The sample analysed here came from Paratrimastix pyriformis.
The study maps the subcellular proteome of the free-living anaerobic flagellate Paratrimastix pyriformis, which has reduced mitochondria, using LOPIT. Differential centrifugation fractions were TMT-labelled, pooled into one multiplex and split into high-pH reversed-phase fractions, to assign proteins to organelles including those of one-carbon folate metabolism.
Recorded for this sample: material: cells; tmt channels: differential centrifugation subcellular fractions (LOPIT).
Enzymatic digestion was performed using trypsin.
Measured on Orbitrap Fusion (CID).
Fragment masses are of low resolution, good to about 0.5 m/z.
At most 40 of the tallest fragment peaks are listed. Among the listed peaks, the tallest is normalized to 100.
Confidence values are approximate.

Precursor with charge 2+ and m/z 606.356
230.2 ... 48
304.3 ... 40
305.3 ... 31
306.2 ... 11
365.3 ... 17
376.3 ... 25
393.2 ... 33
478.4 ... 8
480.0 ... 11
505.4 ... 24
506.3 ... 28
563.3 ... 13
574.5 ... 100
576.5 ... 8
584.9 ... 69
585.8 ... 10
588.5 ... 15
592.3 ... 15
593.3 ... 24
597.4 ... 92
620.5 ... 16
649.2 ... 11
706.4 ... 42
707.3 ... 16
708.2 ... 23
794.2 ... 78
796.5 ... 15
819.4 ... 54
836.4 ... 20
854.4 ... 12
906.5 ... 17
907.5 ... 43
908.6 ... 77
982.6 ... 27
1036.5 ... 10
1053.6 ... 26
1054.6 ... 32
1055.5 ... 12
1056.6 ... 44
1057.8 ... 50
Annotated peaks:
376.3	y1
505.4	y2
592.3	y3
649.2	y4
706.4	y5
819.4	y6
393.2	b1
506.3	b2
563.3	b3
620.5	b4
836.4	b6
365.3	a1
478.4	a2
597.4	p-H2O++
707.3	y5 M+1
ID: [+229.1629]-YLGGSEK[+229.1629]
Estimated confidence: firm
Cleavages seen: 6 of 6 | Source protein: Pre-mRNA-splicing factor CWC26 (PAPYR_2436, A0ABQ8UUZ6) | Protein positions: 12-18 | Species: Paratrimastix pyriformis | Precursor neutral mass: 1210.697 Da